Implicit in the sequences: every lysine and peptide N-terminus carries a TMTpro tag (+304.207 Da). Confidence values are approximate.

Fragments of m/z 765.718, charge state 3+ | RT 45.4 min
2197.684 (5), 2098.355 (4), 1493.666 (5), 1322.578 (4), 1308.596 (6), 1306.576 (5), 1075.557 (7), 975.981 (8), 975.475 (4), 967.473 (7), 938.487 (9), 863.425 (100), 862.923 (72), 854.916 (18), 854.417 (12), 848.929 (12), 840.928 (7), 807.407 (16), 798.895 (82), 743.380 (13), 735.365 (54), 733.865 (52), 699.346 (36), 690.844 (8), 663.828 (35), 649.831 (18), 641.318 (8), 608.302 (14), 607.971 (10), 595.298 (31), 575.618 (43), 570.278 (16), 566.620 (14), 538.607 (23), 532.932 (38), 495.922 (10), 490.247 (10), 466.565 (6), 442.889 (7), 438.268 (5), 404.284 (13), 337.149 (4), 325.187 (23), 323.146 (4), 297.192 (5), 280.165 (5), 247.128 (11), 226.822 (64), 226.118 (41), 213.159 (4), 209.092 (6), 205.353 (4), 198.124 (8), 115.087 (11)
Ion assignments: y2 247.13, b1 404.28, b6 938.49, b7 1075.56, b8++ 595.30, b9++ 663.83, b10++ 699.35, b12++ 798.90, b13++ 862.92, b15++ 975.48, b13-NH3++ 854.42, int. NHA 323.15, int. PQV 325.19, int. PQVL 438.27, b13-NH3++ isotope 854.92, b13++ isotope 863.43, b15++ isotope 975.98
Peptide candidates:
1. VYAGNEHNHAAQQPQVLD 99%
Modified residues: only the fixed ones
Intensity explained: 45%
Bonds covered: 10 of 17
Peptide ends: one end was not made by the enzyme
Order not shown by the fragments: Y2-E6, A11-Q12, P14-Q15, L17-D18

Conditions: Proteolysis: trypsin. Instrument used: Orbitrap Fusion Lumos.